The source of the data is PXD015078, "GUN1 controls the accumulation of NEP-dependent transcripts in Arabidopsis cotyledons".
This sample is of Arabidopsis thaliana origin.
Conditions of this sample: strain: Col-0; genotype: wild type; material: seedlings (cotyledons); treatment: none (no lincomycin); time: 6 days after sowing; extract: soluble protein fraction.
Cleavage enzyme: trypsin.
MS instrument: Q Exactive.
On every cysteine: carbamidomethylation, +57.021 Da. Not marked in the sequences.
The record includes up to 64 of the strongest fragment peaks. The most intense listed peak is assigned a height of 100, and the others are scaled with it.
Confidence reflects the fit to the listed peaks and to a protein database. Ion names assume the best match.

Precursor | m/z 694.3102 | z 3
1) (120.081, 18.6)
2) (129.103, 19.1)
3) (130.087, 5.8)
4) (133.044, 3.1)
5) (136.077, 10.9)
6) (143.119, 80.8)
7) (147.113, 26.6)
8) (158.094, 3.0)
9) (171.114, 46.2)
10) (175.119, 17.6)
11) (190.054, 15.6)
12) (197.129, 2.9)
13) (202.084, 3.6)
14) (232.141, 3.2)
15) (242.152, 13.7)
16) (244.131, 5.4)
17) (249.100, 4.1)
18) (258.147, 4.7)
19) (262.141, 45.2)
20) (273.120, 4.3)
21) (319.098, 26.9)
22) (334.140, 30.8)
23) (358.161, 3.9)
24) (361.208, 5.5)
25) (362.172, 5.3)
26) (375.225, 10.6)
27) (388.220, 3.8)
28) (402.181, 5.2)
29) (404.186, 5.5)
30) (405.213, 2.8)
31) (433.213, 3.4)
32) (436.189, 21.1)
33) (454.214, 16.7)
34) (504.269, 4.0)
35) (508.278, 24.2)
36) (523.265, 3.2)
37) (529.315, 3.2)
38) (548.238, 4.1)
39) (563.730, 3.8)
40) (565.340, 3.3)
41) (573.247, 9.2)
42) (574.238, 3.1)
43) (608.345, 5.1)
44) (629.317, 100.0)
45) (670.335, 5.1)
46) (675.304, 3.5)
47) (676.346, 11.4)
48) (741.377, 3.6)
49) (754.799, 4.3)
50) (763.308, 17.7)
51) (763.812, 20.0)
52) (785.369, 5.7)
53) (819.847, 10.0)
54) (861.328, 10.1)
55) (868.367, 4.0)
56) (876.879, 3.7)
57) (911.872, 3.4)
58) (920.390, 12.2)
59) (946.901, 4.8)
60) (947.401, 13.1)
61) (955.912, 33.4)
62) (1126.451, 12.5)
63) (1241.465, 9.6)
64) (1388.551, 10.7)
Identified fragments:
120.08: imm F
129.10: y1-H2O
130.09: y1-NH3
133.04: imm C(cam)
143.12: a2
147.11: y1
171.11: b2
202.08: internal-SN
242.15: b3
258.15: y2-H2O
273.12: internal-ASN
436.19: y3
563.73: y8 2+
573.25: y4
676.35: b7-NH3
754.80: y11-NH3 2+
763.31: y11 2+
763.81: y11 2+ iso1
819.85: y12 2+
861.33: y6
868.37: y13-NH3 2+
876.88: y13 2+
911.87: y14-NH3 2+
920.39: y14 2+
946.90: y15-H2O 2+
947.40: y15-NH3 2+
955.91: y15 2+
1126.45: y8
1241.47: y9
1388.55: y10
Candidates, best first:
- AVASNLHFDHQCQHCEK: 0.99
Mods: only the fixed ones | Calculated monoisotopic mass: 2079.9003 Da | Intensity explained: 53% | Cleavages seen: 12 of 16